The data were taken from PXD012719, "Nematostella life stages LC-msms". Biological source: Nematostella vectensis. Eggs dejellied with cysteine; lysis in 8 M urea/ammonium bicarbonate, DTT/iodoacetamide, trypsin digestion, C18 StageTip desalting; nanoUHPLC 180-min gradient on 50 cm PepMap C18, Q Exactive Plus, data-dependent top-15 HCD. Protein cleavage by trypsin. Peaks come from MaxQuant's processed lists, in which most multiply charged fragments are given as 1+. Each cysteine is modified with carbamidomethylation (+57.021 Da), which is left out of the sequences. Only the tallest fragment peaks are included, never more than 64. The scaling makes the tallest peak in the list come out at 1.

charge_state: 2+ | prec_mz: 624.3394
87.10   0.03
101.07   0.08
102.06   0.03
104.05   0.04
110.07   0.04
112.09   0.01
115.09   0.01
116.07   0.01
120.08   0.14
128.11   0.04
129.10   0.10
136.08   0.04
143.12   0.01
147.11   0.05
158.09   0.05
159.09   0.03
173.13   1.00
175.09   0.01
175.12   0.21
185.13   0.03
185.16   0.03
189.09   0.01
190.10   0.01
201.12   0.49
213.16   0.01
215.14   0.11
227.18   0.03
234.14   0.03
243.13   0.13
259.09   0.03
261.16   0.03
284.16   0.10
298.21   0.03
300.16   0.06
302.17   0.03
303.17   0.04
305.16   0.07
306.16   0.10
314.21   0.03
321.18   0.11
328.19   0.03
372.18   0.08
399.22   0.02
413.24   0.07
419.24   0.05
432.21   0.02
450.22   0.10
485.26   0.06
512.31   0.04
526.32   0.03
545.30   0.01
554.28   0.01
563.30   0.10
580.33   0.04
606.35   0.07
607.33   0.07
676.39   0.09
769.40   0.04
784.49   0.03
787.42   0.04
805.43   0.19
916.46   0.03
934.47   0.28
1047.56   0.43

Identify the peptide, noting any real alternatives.
1. TVIEELIESSK (confidence 0.99)

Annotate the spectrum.
173.13  a2
201.12  b2
1047.56  y9
934.47  y8
805.43  y7
243.13  IE internal
321.18  y3
215.14  IE-CO internal
563.30  y5
129.10  y1-H2O
450.22  y4
676.39  y6
372.18  IEE internal
485.26  IEEL internal
147.11  y1
787.42  y7-H2O
102.06  imm E
916.46  y8-H2O
314.21  b3
259.09  EE internal
185.16  VI-CO internal
234.14  y2
227.18  LI internal
432.21  y4-H2O
213.16  VI internal
554.28  b5-H2O

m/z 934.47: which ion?
That's y8 at m/z 934.47, in other words the last 8 residues (EELIESSK), charge 1+.

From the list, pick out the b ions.
b2 and b3.

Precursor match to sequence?
Compared with the calculated m/z (624.3401), the error amounts to -1.1 ppm.

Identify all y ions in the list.
y1, y2, y3, y4, y5, y6, y7, y8 and y9.